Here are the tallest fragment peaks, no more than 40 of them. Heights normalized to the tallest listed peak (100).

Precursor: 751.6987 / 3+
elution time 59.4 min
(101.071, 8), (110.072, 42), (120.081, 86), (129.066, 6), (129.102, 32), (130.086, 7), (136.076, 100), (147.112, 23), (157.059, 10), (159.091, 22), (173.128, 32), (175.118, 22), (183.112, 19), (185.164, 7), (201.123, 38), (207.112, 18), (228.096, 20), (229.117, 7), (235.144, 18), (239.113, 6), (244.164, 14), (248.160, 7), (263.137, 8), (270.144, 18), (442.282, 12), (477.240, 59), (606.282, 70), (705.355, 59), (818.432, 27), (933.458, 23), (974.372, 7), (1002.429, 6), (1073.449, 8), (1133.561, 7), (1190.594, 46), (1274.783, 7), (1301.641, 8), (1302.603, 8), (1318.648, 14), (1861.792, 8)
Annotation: 175.118 [y1 +R]; 477.240 [y5]; 606.282 [y6 +E]; 705.355 [y7 +V]; 818.432 [y8 +I]; 933.458 [y9 +D]; 1133.561 [y11 +SL]; 1190.594 [y12 +G]; 1318.648 [y13 +Q]; 201.123 [b2 +LS]; 1301.641 [y13-NH3]; 183.112 [b2-H2O]; 270.144 [b3-H2O]; 1302.603 [b12-H2O]; 173.128 [a2]; 229.117 [internal-LD]; 239.113 [internal-TH]; 101.071 [imm Q]; 110.072 [imm H]; 120.081 [imm F]
Top candidate: LSSFFDTHQGSLDIVEGGTSR
Assignment confidence: confident
Mods: none
Mass error: +1.5 ppm
Cleavages seen: 10 of 20
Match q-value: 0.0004
Measured neutral mass: 2252.074 Da
Residues the ladder does not order: L1-S2, S3-H8, S11-L12, G17-S20

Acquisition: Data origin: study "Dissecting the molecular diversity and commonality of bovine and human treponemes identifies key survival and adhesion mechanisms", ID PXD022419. Sample conditions: material: cell pellet. Enzyme used for proteolysis: trypsin. Mass spectrometer used: Q Exactive.